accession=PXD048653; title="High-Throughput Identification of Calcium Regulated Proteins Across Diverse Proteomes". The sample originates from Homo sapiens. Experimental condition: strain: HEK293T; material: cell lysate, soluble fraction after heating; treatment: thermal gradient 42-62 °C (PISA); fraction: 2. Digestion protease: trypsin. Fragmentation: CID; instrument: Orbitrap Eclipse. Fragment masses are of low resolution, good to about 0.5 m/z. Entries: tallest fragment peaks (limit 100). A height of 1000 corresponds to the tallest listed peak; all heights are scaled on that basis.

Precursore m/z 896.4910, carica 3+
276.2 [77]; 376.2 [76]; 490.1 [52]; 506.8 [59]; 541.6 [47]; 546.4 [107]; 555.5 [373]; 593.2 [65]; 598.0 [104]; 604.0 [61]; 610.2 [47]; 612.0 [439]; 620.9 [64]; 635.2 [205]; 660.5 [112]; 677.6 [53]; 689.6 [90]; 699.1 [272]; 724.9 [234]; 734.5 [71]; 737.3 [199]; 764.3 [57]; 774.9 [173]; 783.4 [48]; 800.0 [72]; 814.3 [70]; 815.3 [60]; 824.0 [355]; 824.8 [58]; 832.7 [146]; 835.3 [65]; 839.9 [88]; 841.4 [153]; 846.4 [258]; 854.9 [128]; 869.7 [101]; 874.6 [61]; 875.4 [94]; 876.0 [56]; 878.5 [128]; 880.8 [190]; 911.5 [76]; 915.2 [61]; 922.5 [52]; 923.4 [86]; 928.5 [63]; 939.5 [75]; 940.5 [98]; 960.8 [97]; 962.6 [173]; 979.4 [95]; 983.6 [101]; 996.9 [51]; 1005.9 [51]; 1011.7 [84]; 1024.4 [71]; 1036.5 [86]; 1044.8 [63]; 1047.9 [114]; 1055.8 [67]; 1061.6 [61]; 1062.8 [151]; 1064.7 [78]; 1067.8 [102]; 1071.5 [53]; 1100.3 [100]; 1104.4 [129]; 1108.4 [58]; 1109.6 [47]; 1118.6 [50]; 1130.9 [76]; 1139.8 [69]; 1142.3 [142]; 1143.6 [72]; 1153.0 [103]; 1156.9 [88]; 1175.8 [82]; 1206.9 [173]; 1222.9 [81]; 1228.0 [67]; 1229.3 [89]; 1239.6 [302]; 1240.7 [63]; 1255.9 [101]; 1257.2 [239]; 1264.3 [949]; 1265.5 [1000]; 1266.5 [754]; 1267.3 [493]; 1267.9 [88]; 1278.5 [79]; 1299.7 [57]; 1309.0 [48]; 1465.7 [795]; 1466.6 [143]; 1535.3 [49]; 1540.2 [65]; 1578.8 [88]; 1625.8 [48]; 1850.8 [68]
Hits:
1) [+304.2071]-ALGMK[+304.2071]LPETNLFETEETR 99%
PTMs: a TMTpro tag on the N-terminus and a TMTpro tag on K5; Theoretical neutral mass: 2686.4497 Da; Error: +0.5 ppm; Bond coverage: 14 of 17; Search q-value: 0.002; Protein: Lysine--tRNA ligase (KARS1, Q15046); Protein positions: 403-420; Order not shown by the fragments: M4-K5, T9-N10, T14-E15
Fragment assignments:
y2: 276.2
b1: 376.2
b3: 546.4
b5^2: 555.5
b6^2: 612.0
y5: 635.2
b7^2: 660.5
y6: 764.3
b10-H2O^2 or b10-NH3^2: 824.0
b10^2: 832.7
y7: 911.5
b12^2: 962.6
y8: 1024.4
y15^2: 1071.5
y16^2: 1100.3
b15^2: 1142.3
y17^2: 1156.9
b16^2: 1206.9
b6: 1222.9
y10: 1239.6
y10 M+1: 1240.7
b17^2: 1257.2
y12: 1465.7
y12 M+1: 1466.6
y13: 1578.8